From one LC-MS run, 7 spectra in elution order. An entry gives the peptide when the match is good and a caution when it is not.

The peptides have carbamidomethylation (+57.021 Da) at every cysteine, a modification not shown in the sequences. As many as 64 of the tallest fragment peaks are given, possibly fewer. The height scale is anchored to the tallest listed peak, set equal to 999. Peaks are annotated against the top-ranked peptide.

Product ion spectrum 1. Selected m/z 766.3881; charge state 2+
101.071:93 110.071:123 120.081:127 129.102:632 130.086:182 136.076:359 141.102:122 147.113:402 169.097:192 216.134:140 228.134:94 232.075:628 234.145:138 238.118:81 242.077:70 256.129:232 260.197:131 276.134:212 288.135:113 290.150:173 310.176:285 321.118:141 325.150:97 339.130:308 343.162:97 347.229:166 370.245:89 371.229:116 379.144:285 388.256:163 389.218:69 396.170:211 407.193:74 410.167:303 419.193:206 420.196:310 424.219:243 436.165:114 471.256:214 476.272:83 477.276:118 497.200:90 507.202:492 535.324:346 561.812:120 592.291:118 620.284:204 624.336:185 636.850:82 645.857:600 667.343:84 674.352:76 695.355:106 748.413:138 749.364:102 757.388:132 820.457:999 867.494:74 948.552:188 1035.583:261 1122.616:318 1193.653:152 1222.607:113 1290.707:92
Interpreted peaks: 820.457 (y7), 129.102 (y1-H2O), 645.857 (y12^2+), 147.113 (y1), 136.076 (imm. Y), 1122.616 (y10), 339.130 (b4), 410.167 (b5), 310.176 (y2), 1035.583 (y9), 424.219 (y3), 256.129 (int SPA), 471.256 (int PASSK), 169.097 (int PA), 948.552 (y8), 624.336 (y5), 130.086 (y1-NH3), 1193.653 (y11), 321.118 (b4-H2O), 216.134 (int SK), 757.388 (precursor-H2O^2+), 141.102 (int PA-CO), 561.812 (y10^2+), 1222.607 (b13), 343.162 (int SPAS), 228.134 (int IN), 1290.707 (y12), 497.200 (b6), 636.850 (y12-H2O^2+), 238.118 (int SPA-H2O), 674.352 (int PVSINY), 407.193 (y3-NH3), 242.077 (b3)
Leading candidate: GD(-h2o)SPASSKPVSINYK (prob. 60%); or GDS(-h2o)PASSKPVSINYK (prob. 25%)
Positional isomers that this scan does not fully resolve.
From protein: Fibronectin (Fn1, P11276)

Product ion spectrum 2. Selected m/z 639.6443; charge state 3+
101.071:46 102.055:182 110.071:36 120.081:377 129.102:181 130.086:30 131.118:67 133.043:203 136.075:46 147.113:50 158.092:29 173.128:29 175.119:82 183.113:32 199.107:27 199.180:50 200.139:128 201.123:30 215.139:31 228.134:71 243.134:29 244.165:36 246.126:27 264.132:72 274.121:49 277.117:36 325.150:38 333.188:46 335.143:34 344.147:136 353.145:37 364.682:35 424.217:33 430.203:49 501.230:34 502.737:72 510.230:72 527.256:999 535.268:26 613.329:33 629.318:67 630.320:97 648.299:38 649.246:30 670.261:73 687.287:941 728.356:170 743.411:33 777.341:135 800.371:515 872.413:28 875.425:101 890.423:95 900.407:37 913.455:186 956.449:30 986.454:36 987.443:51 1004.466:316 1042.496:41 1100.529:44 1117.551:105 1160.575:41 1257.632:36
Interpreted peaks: 527.256 (y5), 687.287 (y6), 800.371 (y7), 120.081 (imm. F), 1004.466 (b8), 133.043 (imm. C(cam)), 913.455 (y8), 102.055 (imm. E), 728.356 (b6), 344.147 (y6^2+), 200.139 (a2), 1117.551 (b9), 875.425 (b7), 175.119 (y1), 670.261 (y6-NH3), 510.230 (y5-NH3), 264.132 (y5^2+), 502.737 (b8^2+), 228.134 (b2), 987.443 (b8-NH3), 430.203 (y4), 274.121 (int LC), 101.071 (imm. Q), 333.188 (y3), 1100.529 (b9-NH3), 1042.496 (y9), 353.145 (int PD(-h2o)GT), 986.454 (b8-H2O), 277.117 (int FE), 364.682 (b6^2+), 501.230 (int KQED), 335.143 (y6-H2O^2+), 613.329 (b5), 215.139 (int EL-CO), 158.092 (y1-NH3), 243.134 (int EL), 246.126 (int LC-CO)
Leading candidate: NLKQEDFELLCPD(-h2o)GTR (prob. 90%)
Modifications: dehydration on D13
Formula: C82H129N23O28S
Calculated monoisotopic mass: 1915.9098 Da
Bond coverage: 11 of 15

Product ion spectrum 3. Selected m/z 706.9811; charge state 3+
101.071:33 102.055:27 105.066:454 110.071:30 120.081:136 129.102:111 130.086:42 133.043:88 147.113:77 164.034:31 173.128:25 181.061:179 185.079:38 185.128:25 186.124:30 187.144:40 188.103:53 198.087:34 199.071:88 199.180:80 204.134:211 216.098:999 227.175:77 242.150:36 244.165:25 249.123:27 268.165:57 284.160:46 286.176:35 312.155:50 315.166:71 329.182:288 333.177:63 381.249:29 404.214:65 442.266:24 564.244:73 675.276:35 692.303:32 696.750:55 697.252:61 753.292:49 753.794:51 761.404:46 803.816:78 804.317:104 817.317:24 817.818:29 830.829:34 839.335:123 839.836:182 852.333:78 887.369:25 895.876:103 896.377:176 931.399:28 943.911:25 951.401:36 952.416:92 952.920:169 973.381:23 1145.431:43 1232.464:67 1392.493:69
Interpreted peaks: 216.098 (b2), 329.182 (b3), 204.134 (y2), 839.836 (y15^2+ isotope), 896.377 (y16^2+ isotope), 952.920 (y17^2+ isotope), 839.335 (y15^2+), 129.102 (y1-H2O), 804.317 (y14^2+ isotope), 895.876 (y16^2+), 952.416 (y17^2+), 133.043 (imm. C(cam)), 199.071 (b2-NH3), 199.180 (int LL-CO), 803.816 (y14^2+), 852.333 (y7), 147.113 (y1), 227.175 (int LL), 564.244 (y5), 315.166 (y3-H2O), 1392.493 (y12), 1232.464 (y11), 404.214 (y4), 333.177 (y3), 697.252 (y12^2+ isotope), 268.165 (int LAT-H2O), 696.750 (y12^2+), 188.103 (a2), 753.794 (y13^2+ isotope), 312.155 (b3-NH3), 753.292 (y13^2+), 1145.431 (y10), 130.086 (y1-NH3), 951.401 (y8), 242.150 (int QL), 286.176 (int LAT), 675.276 (y6-NH3), 830.829 (y15-NH3^2+), 198.087 (b2-H2O), 101.071 (imm. Q), 692.303 (y6), 186.124 (y2-H2O), 102.055 (imm. E), 887.369 (y16-NH3^2+), 185.128 (int LA), 943.911 (y17-NH3^2+), 442.266 (b4)
Leading candidate: SQLLATLCSGDVCQCAEGK and a sodium ion in place of a proton (+21.982 Da), position not fixed by the fragments (prob. 90%)

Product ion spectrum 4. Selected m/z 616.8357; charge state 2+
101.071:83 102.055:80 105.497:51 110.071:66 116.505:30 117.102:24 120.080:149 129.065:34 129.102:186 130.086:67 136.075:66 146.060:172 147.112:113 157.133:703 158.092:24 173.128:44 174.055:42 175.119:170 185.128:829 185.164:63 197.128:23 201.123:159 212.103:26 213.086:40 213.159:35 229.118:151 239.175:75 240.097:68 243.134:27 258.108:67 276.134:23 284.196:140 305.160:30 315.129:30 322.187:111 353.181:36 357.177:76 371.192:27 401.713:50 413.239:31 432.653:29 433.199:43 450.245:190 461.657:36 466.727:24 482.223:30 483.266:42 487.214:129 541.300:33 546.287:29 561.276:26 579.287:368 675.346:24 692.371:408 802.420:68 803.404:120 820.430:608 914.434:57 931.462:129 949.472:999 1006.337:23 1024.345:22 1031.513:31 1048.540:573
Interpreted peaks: 949.472 (y7), 185.128 (b2), 157.133 (a2), 820.430 (y6), 1048.540 (y8), 692.371 (y5), 579.287 (y4), 450.245 (y3), 175.119 (y1), 201.123 (int VQ(deam)-CO), 229.118 (int VQ(deam)), 120.080 (imm. F), 284.196 (b3), 931.462 (y7-H2O), 803.404 (y6-NH3), 322.187 (y2), 101.071 (imm. Q), 102.055 (imm. E), 357.177 (int VQ(deam)Q), 802.420 (y6-H2O), 258.108 (int Q(deam)Q), 185.164 (int LV-CO), 401.713 (y6-H2O^2+), 213.159 (int LV), 541.300 (b5), 413.239 (b4), 1031.513 (y8-NH3), 305.160 (y2-NH3), 371.192 (int Q(deam)QL), 243.134 (int LE), 561.276 (y4-H2O), 158.092 (y1-NH3), 466.727 (y7-NH3^2+), 675.346 (y5-NH3), 276.134 (int QF)
Leading candidate: ALVQ(deam)QLEQFR (prob. 99%)
Modifications: deamidation on Q4
Formula: C55H89N15O17
Calculated monoisotopic mass: 1231.6561 Da
Bond coverage: 8 of 9
From protein: Apolipoprotein A-IV (Apoa4, P06728)

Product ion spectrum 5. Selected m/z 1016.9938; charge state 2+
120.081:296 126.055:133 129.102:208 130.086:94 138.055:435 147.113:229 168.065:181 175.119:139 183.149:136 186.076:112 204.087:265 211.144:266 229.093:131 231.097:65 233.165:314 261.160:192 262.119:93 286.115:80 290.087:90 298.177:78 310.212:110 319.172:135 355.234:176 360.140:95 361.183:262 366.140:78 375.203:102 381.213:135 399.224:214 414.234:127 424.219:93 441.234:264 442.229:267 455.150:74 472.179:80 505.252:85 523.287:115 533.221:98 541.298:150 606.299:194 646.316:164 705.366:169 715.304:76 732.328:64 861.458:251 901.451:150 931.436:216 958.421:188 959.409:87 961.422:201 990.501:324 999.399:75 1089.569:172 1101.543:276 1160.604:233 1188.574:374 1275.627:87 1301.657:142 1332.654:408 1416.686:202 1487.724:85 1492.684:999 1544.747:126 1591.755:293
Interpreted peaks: 1492.684 (y14), 1332.654 (y13), 990.501 (y9), 1591.755 (y15), 442.229 (b5), 861.458 (y8), 1160.604 (y11), 606.299 (y5), 1089.569 (y10), 705.366 (y6), 541.298 (b6), 901.451 (y17^2+), 175.119 (y1), 319.172 (y3), 414.234 (a5), 523.287 (b6-H2O), 310.212 (int PLV), 424.219 (b5-H2O), 1275.627 (y12), 505.252 (y4), 298.177 (int SPL)
Leading candidate: SGSPLVCGDAVEGVVTWGSR (prob. 99%)
Modifications: only the fixed ones
Formula: C86H137N25O30S
Calculated monoisotopic mass: 2031.9684 Da
Bond coverage: 14 of 19
From protein: Complement factor D (Cfd, P03953)

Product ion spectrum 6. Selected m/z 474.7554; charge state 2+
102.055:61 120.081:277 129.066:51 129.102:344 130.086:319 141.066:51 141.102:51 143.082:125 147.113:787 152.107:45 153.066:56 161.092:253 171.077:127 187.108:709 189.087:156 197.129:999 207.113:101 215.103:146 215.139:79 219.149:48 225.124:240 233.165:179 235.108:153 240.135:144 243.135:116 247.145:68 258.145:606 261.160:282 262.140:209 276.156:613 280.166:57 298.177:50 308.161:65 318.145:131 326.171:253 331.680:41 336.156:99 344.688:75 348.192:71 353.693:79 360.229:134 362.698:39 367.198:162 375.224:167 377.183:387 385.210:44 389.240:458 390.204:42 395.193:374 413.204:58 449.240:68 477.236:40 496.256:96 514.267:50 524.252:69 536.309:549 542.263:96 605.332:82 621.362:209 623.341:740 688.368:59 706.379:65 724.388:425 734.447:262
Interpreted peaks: 197.129 (a2), 147.113 (y1), 623.341 (y5), 276.156 (y2), 258.145 (y2-H2O), 536.309 (y4), 389.240 (y3), 724.388 (y6), 395.193 (b4-H2O), 129.102 (y1-H2O), 130.086 (y1-NH3), 261.160 (int FI), 120.081 (imm. F), 326.171 (b3), 161.092 (int TS-CO), 225.124 (b2), 233.165 (int FI-CO), 189.087 (int TS), 235.108 (int SF), 318.145 (int TSF-H2O), 171.077 (int TS-H2O), 243.135 (int IE), 207.113 (b2-H2O), 336.156 (int TSF), 542.263 (b5-H2O), 605.332 (y5-H2O), 215.139 (int LT), 353.693 (y6-H2O^2+), 348.192 (int SFI), 449.240 (int LTSF), 706.379 (y6-H2O), 308.161 (b3-H2O), 102.055 (imm. E), 413.204 (b4), 298.177 (a3), 385.210 (a4), 390.204 (int FIE), 477.236 (int SFIE), 362.698 (y6^2+)
Leading candidate: Q(-nh3)LTSFIEK (prob. 70%)

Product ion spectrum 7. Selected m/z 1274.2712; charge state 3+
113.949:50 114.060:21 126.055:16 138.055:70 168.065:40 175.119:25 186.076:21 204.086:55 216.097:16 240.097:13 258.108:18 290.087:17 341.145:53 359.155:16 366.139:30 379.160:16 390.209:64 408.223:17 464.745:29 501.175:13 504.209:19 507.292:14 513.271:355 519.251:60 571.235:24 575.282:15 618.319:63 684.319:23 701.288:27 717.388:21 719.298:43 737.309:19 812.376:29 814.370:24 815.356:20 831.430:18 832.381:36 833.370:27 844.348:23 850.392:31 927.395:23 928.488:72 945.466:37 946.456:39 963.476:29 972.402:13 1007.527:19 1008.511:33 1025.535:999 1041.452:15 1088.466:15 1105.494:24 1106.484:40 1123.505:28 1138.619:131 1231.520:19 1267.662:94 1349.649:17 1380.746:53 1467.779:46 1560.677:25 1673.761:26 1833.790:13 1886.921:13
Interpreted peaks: 1025.535 (y10), 513.271 (y10^2+), 1138.619 (y11), 1267.662 (y12), 928.488 (y9), 390.209 (y4), 618.319 (y6), 519.251 (y5), 1380.746 (y13), 341.145 (b3-H2O), 1467.779 (y14), 719.298 (b6-H2O), 1106.484 (b9-NH3), 946.456 (b8-NH3), 945.466 (b8-H2O), 832.381 (b7-H2O), 1008.511 (y10-NH3), 850.392 (b7), 464.745 (y9^2+), 963.476 (b8), 1123.505 (b9), 833.370 (b7-NH3), 175.119 (y1), 1105.494 (b9-H2O), 571.235 (int PQDTE), 684.319 (int PQDTEL), 717.388 (y7), 1007.527 (y10-H2O), 737.309 (b6), 504.209 (b4-H2O), 258.108 (b2), 831.430 (y8), 1349.649 (y24^2+), 408.223 (int PPNV), 216.097 (int NT), 359.155 (b3), 379.160 (int TYN), 507.292 (int PPNVV), 501.175 (int CPQD), 240.097 (b2-H2O), 1886.921 (y17)
Leading candidate: EQTYNTLLCPQDTELQDNW(kyn)SLELPPNVVEGSAR (prob. 85%)
Modifications: oxidation to kynurenine on W19
Formula: C163H254N44O60S
Calculated monoisotopic mass: 3819.7898 Da
Bond coverage: 19 of 32
From protein: Pregnancy zone protein (Pzp, Q61838)

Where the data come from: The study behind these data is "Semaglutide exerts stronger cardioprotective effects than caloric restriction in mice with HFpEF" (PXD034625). The sample was taken from Mus musculus. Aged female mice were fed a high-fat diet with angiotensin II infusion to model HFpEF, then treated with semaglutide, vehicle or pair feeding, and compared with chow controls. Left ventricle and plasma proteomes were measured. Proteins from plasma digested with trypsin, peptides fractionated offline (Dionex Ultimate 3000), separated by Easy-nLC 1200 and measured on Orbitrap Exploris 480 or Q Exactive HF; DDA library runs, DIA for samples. Sample details: material: blood plasma. Proteolytic enzyme: trypsin. Method used for fragmentation: HCD.